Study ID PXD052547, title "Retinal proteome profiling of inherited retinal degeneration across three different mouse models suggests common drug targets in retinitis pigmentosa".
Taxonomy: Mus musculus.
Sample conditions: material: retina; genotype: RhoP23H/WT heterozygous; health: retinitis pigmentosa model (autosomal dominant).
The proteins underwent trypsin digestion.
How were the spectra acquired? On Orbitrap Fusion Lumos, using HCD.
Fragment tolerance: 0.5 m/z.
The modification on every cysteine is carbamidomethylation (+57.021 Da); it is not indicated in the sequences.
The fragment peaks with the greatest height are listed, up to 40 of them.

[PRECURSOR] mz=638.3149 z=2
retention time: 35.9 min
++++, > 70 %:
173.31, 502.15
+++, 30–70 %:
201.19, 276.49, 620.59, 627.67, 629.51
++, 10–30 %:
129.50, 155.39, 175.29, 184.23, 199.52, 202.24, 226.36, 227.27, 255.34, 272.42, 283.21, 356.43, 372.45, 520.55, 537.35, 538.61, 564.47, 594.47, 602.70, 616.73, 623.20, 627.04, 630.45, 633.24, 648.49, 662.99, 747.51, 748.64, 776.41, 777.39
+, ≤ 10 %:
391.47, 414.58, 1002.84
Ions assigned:
ion	m/z
a2	173.31
y1	175.29
b2	201.19
b3	272.42
y2	276.49
y3	391.47
y4	520.55
y9^2+	538.61
precursor-H2O^2+	629.51
y6	747.51
y6 M+1	748.64
Match: TVAEQNLEDTR (0.95)
Formula: C51H86N16O22
Monoisotopic mass: 1274.6103 Da
Precursor mass error: +3.9 ppm
Intensity explained: 35%
Bond coverage: 7 of 10
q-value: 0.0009
Source protein: Golgin subfamily A member 1 (Golga1, Q9CW79)
Measured neutral mass: 1274.615 Da
Order not fixed by the main ion series: T1-V2, E4-Q5, N6-L7